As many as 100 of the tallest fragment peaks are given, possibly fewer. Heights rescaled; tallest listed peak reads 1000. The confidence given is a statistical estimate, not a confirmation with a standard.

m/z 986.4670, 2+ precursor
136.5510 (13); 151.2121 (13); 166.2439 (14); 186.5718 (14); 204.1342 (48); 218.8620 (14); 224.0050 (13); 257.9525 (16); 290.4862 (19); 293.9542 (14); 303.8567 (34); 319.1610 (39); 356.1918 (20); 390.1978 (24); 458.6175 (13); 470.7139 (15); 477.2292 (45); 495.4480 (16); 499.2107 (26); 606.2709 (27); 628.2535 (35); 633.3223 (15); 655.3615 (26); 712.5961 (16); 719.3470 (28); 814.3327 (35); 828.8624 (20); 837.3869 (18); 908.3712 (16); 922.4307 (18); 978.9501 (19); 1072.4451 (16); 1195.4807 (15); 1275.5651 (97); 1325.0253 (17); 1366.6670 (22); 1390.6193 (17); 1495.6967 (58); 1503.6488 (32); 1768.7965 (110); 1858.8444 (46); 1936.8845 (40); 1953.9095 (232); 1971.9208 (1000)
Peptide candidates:
  IGQGLNNPHNLWESADGK with a sodium ion in place of a proton (+21.982 Da) (unlocalised) | 0.90
Protein match: YNCE-like beta-propeller domain-containing protein (NCAV_0415, A0A2K5APS5)
Species: Candidatus Nitrosocaldus
Assignments: 204.1342 y2; 319.1610 y3; 356.1918 b4; 390.1978 y4; 477.2292 y5; 628.2535 y6; 814.3327 y7; 828.8624 y15-NH3^2; 837.3869 y15^2; 1275.5651 y11; 1495.6967 b13; 1503.6488 y13; 1768.7965 b16; 1858.8444 y17; 1971.9208 precursor

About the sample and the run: The sample originates from Candidatus Nitrosocaldus cavascurensis. Experimental condition: material: cell membrane fraction; medium: freshwater medium with 1 mM ammonium chloride and 1 mM pyruvate; setting: bioreactor batch culture at 68 °C, pH 7.0; extract: n-dodecyl-beta-D-maltoside solubilized membrane proteins, blue-native PAGE gel bands. Digestion of the proteins employed trypsin. Recorded on Q Exactive HF. Peaks come from MaxQuant's processed lists, in which most multiply charged fragments are given as 1+.